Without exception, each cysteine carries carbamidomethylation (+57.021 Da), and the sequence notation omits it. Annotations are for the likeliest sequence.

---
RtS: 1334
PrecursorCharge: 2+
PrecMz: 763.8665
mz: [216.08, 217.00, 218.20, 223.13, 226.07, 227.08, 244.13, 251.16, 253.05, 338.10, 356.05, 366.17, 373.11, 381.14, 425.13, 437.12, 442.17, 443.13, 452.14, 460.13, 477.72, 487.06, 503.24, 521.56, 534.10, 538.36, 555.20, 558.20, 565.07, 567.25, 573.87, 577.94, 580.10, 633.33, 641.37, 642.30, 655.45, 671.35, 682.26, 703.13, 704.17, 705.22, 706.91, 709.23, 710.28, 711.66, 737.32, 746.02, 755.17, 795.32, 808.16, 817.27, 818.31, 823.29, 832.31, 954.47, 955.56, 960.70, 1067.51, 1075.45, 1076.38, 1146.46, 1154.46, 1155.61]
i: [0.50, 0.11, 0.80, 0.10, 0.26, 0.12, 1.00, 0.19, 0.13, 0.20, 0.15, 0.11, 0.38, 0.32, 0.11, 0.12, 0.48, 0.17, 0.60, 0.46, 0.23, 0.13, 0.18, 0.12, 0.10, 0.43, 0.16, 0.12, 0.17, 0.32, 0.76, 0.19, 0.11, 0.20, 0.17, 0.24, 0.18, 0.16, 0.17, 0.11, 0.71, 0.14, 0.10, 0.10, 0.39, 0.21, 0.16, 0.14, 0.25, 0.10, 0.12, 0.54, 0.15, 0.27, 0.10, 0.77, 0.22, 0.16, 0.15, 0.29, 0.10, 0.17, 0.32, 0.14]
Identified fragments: 218.20 y2 +AK | 381.14 y3 +Y | 452.14 y4 +A | 567.25 y5 +D | 704.17 y6 +H | 817.27 y7 +L | 954.47 y8 +H | 477.72 y8(2+) | 1067.51 y9 +I | 1154.46 y10 +S | 577.94 y10(2+) | 642.30 y11(2+) +E | 706.91 y12(2+) +E | 244.13 b2 +NE | 373.11 b3 +E | 460.13 b4 +S | 710.28 b6 +IH | 823.29 b7 +L | 1075.45 b9 +HD | 538.36 b9(2+) | 1146.46 b10 +A | 573.87 b10(2+) | 226.07 b2-H2O | 356.05 b3-NH3 | 442.17 b4-H2O | 555.20 b5-H2O | 216.08 a2 | 755.17 parent-H2O(2+) | 705.22 y6 isotope | 818.31 y7 isotope | 955.56 y8 isotope | 1076.38 b9 isotope | 1155.61 y10 isotope
What it could be:
1. NEESIHLHDAYAK (99%)
Chemical formula: C66H99N19O23
Precursor mass error: +1.5 ppm
Matched intensity: 73%
Backbone bonds with an ion: 11 of 12
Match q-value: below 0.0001
Protein's organism: Bacillus subtilis
Stretches of unproven order: A12-K13

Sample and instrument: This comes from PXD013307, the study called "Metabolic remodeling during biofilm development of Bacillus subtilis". The analysed material came from Bacillus subtilis subsp. subtilis NCIB 3610 = ATCC 6051 = DSM 10. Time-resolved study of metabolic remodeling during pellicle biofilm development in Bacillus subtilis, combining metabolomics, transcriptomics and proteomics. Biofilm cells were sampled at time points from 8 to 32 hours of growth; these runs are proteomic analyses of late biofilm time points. Sample details: strain: NCIB 3610; material: pellicle biofilm cells; time: 28 h. The digestion used trypsin. Precursor fragmentation: HCD. Fragment tolerance: 0.5 m/z.